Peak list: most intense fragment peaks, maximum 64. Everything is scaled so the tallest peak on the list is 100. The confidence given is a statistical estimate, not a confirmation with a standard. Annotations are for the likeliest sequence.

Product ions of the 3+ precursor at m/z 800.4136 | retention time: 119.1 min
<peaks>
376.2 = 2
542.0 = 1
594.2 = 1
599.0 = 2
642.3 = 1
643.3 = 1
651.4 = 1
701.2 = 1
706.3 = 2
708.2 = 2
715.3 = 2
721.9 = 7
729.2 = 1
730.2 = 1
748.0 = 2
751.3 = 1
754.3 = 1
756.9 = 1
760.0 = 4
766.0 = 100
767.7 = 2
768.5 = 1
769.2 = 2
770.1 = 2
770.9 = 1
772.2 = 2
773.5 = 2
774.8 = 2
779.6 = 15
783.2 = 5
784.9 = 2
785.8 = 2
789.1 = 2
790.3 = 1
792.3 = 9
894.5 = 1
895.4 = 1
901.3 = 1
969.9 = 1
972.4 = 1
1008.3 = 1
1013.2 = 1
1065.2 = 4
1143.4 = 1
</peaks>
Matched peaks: no ion series assigned
Possible sequences: no confident match

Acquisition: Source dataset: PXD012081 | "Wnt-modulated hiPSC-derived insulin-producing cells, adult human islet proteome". The sample derives from Homo sapiens. Experimental condition: run type: fraction series; material: hiPSC-derived pancreatic endocrine cells and adult pancreatic islets (mixed in TMT pool); extract: basic pH reversed-phase peptide fraction. Cleaved with trypsin. Mass spectrometer: Orbitrap Fusion. Fragmentation method: CID. Low-resolution MS/MS; allow 0.5 m/z on fragment masses.